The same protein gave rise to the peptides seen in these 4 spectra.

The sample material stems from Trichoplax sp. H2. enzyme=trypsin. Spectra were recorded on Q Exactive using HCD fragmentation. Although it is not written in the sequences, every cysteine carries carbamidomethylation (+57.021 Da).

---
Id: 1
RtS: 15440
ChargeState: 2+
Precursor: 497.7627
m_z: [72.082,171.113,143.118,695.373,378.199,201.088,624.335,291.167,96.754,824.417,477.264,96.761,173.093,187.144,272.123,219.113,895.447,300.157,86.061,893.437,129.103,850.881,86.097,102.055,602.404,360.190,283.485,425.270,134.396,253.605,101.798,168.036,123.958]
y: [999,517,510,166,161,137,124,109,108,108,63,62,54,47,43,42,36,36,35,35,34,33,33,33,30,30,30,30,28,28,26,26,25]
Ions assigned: 291.167 = y3 +SGK, 378.199 = y4 +S, 477.264 = y5 +V, 624.335 = y6 +F, 695.373 = y7 +A, 824.417 = y8 +E, 895.447 = y9 +A, 171.113 = b2 +VA, 300.157 = b3 +E, 129.103 = y1-H2O, 360.190 = y4-H2O, 143.118 = a2, 173.093 = int AE-CO, 201.088 = int AE, 219.113 = int AF, 272.123 = int AEA, 72.082 = V immonium, 102.055 = E immonium
What it could be:
#1 VAEAFVSSGK | 99%

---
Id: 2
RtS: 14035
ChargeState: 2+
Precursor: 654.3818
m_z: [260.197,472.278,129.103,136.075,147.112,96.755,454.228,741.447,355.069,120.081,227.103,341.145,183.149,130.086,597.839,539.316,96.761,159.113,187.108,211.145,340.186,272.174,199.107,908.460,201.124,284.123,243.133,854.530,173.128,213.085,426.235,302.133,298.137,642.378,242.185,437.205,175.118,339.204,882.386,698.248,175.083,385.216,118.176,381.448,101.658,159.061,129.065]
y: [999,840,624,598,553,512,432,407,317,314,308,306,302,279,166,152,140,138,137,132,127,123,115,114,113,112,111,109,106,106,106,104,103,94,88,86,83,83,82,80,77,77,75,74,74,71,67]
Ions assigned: 147.112 = y1 +K, 260.197 = y2 +I, 472.278 = y4 +PD, 642.378 = y6 +AV, 741.447 = y7 +V, 854.530 = y8 +I, 597.839 = y11++ +PEN, 211.145 = b2 +LP, 340.186 = b3 +E, 454.228 = b4 +N, 129.103 = y1-H2O, 130.086 = y1-NH3, 242.185 = y2-H2O, 437.205 = b4-NH3, 183.149 = a2, 426.235 = a4, 199.107 = int PE-CO, 213.085 = int PD, 227.103 = int PE, 341.145 = int PEN
What it could be:
#1 LPENIVAVPDIK | 99%

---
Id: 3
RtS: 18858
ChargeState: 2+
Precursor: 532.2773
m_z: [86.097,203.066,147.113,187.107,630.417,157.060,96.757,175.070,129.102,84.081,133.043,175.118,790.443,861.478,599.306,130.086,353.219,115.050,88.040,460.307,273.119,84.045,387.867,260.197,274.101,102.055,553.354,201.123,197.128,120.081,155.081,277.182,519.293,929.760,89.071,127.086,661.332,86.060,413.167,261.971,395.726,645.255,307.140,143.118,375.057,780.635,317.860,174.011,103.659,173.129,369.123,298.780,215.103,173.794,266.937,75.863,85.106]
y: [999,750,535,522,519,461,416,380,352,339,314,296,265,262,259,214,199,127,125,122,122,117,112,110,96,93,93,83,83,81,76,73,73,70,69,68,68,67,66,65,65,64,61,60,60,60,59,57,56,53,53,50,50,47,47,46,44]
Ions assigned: 147.113 = y1 +K, 260.197 = y2 +I, 460.307 = y4 +SL, 630.417 = y6 +GI, 790.443 = y7 +C, 395.726 = y7++, 861.478 = y8 +A, 203.066 = b2 +SD, 274.101 = b3 +A, 129.102 = y1-H2O, 130.086 = y1-NH3, 175.070 = a2, 173.129 = int IS-CO, 201.123 = int IS, 84.081 = K-NH3 immonium, 86.097 = L/I immonium, 88.040 = D immonium, 133.043 = C(cam) immonium
What it could be:
#1 SDACGISLIK | 99%

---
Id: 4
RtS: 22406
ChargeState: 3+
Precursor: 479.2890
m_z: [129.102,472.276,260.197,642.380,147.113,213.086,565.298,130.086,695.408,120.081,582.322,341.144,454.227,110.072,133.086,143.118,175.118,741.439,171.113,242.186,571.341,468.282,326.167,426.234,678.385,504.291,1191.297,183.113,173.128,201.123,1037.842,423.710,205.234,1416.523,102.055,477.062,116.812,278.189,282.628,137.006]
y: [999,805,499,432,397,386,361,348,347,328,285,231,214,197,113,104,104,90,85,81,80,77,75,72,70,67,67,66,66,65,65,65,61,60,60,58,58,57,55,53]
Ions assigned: 147.113 = y1 +K, 260.197 = y2 +I, 472.276 = y4 +PD, 571.341 = y5 +V, 642.380 = y6 +A, 242.186 = b2 +KL, 468.282 = b4 +PE, 582.322 = b5 +N, 695.408 = b6 +I, 129.102 = y1-H2O, 130.086 = y1-NH3, 565.298 = b5-NH3, 678.385 = b6-NH3, 143.118 = int VA-CO, 171.113 = int VA, 213.086 = int PD, 341.144 = int PEN, 454.227 = int LPEN, 102.055 = E immonium
What it could be:
#1 KLPENIVAVPDIK | 99%

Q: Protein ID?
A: Glycerol-3-phosphate dehydrogenase [NAD(+)] (TRIADDRAFT_38307, B3S8R2, Trichoplax adhaerens).

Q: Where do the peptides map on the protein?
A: KLPENIVAVPDIK (69-81), LPENIVAVPDIK (70-81), SDACGISLIK (112-121), VAEAFVSSGK (273-282).

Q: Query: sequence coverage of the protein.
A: Sequence coverage is 9% (33 of 351 residues).